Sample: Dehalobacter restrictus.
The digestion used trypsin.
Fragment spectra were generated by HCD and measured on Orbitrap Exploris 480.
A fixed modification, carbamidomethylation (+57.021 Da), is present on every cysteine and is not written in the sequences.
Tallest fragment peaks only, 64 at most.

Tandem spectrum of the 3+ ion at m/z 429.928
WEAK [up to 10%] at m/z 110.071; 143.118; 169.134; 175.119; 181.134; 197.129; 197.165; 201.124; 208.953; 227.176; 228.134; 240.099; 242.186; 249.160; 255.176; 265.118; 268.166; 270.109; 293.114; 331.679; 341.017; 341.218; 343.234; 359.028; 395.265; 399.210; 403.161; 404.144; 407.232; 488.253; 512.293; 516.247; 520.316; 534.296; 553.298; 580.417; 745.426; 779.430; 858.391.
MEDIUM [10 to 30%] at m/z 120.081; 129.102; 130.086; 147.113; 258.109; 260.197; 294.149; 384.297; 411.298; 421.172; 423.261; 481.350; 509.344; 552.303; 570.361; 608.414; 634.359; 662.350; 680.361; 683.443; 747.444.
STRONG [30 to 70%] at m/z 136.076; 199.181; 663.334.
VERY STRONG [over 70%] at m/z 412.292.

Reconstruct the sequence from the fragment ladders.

Precursor neutral mass is 1286.762 Da (m/z 429.928, charge state 3+).

From a start of water plus a proton (19.018), the y ions read from the C-terminal end:
y1 147.113: +128.095 = K
y2 260.197: +113.084 = L/I
y3 423.261: +163.064 = Y
y4 552.303: +129.042 = E
y5 680.361: +128.058 = Q
y6 779.430: +99.069 = V
MH+ - last y ion: 508.34 = a gap, not read here

The b series goes from the N-terminus, and its starting value is a proton (1.007):
b2 242.186: +241.179 = tentatively K + L/I, order unknown
b4 412.292: +170.106 = tentatively A + V, or G + L/I, order unknown
b5 509.344: +97.052 = P
b6 608.414: +99.070 = V

Partial sequence: [241.179][170.106]PVQEYLK. Any L could be I.

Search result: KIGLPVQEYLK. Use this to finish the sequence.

241.179 = KI (calculated 241.179)
170.106 = GL (calculated 170.106)
Peptide mass: 1286.760 Da (calculated).

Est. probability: 0.99
Assignments: 147.11 -> y1, 260.20 -> y2, 423.26 -> y3, 552.30 -> y4, 680.36 -> y5, 779.43 -> y6, 242.19 -> b2, 412.29 -> b4, 509.34 -> b5, 255.18 -> b5^2, 608.41 -> b6, 129.10 -> y1-H2O, 130.09 -> y1-NH3, 534.30 -> y4-H2O, 662.35 -> y5-H2O, 663.33 -> y5-NH3, 331.68 -> y5-H2O^2, 395.27 -> b4-NH3, 384.30 -> a4, 481.35 -> a5, 580.42 -> a6, 169.13 -> int. PV-CO, 197.13 -> int. PV, 228.13 -> int. VQ, 240.10 -> int. QE-H2O, 258.11 -> int. QE, 265.12 -> int. EY-CO, 268.17 -> int. GLP, 293.11 -> int. EY, 403.16 -> int. QEY-H2O, 421.17 -> int. QEY, 136.08 -> Imm-Y